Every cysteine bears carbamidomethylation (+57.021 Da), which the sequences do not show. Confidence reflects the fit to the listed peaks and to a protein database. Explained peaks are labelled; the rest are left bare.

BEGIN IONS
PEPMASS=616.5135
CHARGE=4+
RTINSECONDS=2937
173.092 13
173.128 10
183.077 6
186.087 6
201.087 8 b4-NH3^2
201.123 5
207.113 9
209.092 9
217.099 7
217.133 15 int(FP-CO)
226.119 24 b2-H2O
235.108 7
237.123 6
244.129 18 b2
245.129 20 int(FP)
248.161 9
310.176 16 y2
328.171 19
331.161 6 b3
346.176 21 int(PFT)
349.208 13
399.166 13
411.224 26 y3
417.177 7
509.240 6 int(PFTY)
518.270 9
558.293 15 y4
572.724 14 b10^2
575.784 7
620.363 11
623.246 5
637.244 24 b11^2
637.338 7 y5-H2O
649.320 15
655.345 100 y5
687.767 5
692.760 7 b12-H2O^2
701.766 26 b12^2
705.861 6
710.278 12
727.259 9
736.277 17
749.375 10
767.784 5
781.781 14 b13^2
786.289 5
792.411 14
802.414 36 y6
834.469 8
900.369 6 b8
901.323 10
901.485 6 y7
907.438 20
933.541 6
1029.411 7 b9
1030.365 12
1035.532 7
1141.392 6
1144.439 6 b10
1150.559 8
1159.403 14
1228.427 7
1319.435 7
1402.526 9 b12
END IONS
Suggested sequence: DKSSEESHEDEECVFPFTYK, 0.99
Modifications: only the fixed ones
Formula: C106H151N25O41S
Calculated mass: 2462.0220 Da
Precursor error: +1.2 ppm
Share of listed intensity explained: 54%
Bond coverage: 13 of 19
From protein: Binder of sperm 1 (rsvp14, B7VBV2)
Residues: 32-51
Species: Ovis aries
Looks chimeric with: EAFSLFDKDGDGTITTK [z=3] - y2 248.161, y3 349.208, y6 620.363, y8 792.411, y9 907.438, y10 1035.532, y11 1150.559

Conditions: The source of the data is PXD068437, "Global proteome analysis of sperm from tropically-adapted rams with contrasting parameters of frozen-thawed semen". Taxon: Ovis aries. Sample conditions: strain: hair sheep. Protease for the digest: trypsin. The measurements were made on Q Exactive Plus.